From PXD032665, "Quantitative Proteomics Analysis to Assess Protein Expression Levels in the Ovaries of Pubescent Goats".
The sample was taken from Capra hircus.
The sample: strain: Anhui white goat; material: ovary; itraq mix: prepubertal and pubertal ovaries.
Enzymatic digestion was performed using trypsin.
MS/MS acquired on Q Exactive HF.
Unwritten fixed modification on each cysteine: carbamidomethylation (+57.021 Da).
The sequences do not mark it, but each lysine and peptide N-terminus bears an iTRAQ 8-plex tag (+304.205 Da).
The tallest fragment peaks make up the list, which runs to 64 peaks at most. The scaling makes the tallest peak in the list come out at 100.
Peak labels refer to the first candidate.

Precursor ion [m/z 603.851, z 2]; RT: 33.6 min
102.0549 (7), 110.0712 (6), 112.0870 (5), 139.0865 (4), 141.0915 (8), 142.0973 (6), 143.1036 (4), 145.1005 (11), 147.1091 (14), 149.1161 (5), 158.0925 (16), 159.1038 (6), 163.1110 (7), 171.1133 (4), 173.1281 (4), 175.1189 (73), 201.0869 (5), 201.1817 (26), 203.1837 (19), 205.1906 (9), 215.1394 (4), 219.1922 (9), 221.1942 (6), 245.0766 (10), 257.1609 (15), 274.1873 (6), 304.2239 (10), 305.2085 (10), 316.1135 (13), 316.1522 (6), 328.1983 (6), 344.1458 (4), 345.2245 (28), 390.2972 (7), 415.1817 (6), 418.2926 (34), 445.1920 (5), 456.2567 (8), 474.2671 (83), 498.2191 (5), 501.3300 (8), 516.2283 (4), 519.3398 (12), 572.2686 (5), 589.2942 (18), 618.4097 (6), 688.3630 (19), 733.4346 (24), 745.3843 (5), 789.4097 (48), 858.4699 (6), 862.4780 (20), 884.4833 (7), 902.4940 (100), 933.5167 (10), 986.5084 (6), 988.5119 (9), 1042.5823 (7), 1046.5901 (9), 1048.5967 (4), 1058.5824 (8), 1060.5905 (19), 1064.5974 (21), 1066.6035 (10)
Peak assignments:
ion	m/z
y4+	474.2671
y1+	175.1189
y7+	789.4097
b1+	418.2926
y3+	345.2245
b4+	733.4346
b5+	862.4780
y6+	688.3630
y5+	589.2942
y1-NH3+	158.0925
y2-NH3+	257.1609
internal DEA	316.1135
b2+	519.3398
internal DE	245.0766
b6+	933.5167
y4-H2O+	456.2567
b2-H2O+	501.3300
a1+	390.2972
immonium E	102.0549
y3-NH3+	328.1983
b3+	618.4097
internal VDEA	415.1817
internal TVD	316.1522
y2+	274.1873
immonium R-NH3	112.0870
y5-NH3+	572.2686
internal EA	201.0869
internal TVDE	445.1920
internal AV	171.1133
internal VDE	344.1458
Best candidate: LTVDEAVR - 99%
Modifications: only the fixed ones | Theoretical neutral mass: 1205.6923 Da | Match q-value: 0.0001